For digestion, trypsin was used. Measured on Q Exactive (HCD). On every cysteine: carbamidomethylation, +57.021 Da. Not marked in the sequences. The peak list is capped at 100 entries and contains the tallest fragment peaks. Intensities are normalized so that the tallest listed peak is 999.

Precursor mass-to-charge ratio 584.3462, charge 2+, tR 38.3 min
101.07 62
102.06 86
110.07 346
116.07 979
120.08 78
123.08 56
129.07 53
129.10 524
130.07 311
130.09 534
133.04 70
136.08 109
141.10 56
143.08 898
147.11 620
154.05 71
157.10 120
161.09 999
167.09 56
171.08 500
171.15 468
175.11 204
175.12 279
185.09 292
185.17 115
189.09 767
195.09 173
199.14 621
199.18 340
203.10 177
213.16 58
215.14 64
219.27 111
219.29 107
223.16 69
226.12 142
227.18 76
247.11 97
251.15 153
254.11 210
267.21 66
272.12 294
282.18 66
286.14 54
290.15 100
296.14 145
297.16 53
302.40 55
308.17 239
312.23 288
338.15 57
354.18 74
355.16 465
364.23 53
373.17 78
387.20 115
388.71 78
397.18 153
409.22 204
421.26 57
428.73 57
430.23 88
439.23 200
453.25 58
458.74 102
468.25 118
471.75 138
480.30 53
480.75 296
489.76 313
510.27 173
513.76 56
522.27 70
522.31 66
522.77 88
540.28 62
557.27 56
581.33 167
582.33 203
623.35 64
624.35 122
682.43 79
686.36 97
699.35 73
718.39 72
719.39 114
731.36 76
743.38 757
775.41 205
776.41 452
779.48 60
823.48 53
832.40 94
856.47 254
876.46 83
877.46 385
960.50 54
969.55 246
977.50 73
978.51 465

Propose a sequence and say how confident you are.
VVLIGGK(gg)PDR, firm, 99%

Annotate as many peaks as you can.
  171.15 a2
  175.12 y1
  199.14 b2
  290.15 y2
  312.23 b3
  387.20 y3
  428.73 y7++
  686.36 y5
  743.38 y6
  856.47 y7
  969.55 y8